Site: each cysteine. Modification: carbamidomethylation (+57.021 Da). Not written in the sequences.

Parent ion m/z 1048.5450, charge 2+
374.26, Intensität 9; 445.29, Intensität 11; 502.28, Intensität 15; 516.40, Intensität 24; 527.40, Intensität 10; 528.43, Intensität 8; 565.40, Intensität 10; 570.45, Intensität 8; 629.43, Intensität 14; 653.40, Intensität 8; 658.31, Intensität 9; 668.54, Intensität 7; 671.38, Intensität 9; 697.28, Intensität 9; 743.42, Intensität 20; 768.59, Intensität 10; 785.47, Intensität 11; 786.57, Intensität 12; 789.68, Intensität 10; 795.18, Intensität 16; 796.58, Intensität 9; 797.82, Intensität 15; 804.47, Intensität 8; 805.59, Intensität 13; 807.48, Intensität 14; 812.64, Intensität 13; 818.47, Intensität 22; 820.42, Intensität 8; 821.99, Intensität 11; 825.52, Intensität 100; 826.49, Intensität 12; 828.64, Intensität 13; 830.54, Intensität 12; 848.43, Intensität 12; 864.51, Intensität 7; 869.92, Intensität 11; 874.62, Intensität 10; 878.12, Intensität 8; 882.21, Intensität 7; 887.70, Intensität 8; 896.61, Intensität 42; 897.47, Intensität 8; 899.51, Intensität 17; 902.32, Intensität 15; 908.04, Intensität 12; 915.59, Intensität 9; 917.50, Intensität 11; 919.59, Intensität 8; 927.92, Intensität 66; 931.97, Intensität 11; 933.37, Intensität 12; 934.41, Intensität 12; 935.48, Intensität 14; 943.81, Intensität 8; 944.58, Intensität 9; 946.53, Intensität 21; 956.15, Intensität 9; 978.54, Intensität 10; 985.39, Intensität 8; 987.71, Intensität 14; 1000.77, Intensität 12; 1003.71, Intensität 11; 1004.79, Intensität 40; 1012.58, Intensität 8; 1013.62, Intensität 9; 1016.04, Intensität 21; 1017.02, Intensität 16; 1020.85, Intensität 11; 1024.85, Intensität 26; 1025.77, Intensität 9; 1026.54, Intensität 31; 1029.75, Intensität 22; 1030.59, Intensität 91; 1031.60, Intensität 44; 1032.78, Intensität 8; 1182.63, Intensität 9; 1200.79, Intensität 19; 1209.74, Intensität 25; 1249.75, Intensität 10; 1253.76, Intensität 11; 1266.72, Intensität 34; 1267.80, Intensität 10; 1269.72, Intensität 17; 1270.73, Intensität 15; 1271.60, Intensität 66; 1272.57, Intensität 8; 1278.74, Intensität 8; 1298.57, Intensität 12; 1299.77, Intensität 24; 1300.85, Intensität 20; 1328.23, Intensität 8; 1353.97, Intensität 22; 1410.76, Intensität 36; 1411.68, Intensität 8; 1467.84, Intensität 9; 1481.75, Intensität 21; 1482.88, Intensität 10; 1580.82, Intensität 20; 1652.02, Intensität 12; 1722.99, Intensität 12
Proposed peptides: {"DILCLAGSGGQQAPVLAAAGAR": 0.99}
Modified residues: only the fixed ones | Share of listed intensity explained: 36% | Cleavages seen: 14 of 21 | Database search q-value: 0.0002 | Protein match: Methyltransferase type 11 domain-containing protein (MXAN_4369, Q1D481) | Protein positions: 64-85 | Taxon: Myxococcus xanthus | Neutral mass: 2095.075 Da
Explained peaks: 374.26 is y4+, 445.29 is y5+, 516.40 is y6+, 629.43 is y7+, 825.52 is y9+, 896.61 is y10+, 1209.74 is y13+, 1266.72 is y14+, 1410.76 is y16+, 1481.75 is y17+, 878.12 is y19++, 502.28 is b4+, 743.42 is b7+, 830.54 is b8+, 944.58 is b10+, 1271.60 is b13+, 1467.84 is b15+, 1580.82 is b16+, 1652.02 is b17+, 1722.99 is b18+, 807.48 is y9-H2O+, 1249.75 is y14-NH3+, 1182.63 is b12-H2O+, 658.31 is a6+, 826.49 is y9+ iso1, 897.47 is y10+ iso1, 1267.80 is y14+ iso1, 1272.57 is b13+ iso1, 1411.68 is y16+ iso1, 1482.88 is y17+ iso1

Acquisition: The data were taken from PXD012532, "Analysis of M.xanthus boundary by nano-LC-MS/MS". The biological material was derived from Myxococcus xanthus DK 1622. Recorded for this sample: strain: DK1622; material: colony cells from interaction zone; medium: CTT agar (1.5%); pairing: wild type with wild type (non-boundary); genotype: wild type. Enzyme: trypsin. Instrument: LTQ Orbitrap Velos, CID. Expect fragment mass errors of up to 0.5 m/z.